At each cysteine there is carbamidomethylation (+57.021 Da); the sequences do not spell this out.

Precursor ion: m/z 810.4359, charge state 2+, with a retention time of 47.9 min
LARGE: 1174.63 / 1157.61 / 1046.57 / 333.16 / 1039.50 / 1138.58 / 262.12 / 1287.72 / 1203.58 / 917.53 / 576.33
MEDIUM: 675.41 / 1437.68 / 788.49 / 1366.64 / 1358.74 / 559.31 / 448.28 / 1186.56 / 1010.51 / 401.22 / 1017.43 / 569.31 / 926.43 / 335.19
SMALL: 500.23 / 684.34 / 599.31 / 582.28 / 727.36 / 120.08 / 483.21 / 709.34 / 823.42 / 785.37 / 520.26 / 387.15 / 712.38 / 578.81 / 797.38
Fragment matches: F immonium = 120.08, b2 = 262.12, b3 = 333.16, y3 = 335.19, int(QEE) = 387.15, y4 = 448.28, int(IQEE) = 500.23, y5-NH3 = 559.31, y5 = 576.33, y10-H2O^2+ = 578.81, y6 = 675.41, y7 = 788.49, y8 = 917.53, y9 = 1046.57, y10-NH3 = 1157.61, y10 = 1174.63, y11 = 1287.72, y12 = 1358.74
Leading candidate: FNAIQEELVQLSTK, probability 99%
Mods: none | Cleavages seen: 10 of 13 | Residues the ladder does not order: F1-N2, S12-K14

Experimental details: Taxon: Polytomella sp. SAG 198.80. Sample details: strain: SAG 198.80; material: cells; medium: HAP medium with acetate (1 gC/L); time: exponential growth phase. Cleaved with trypsin. MS instrument: Q Exactive HF.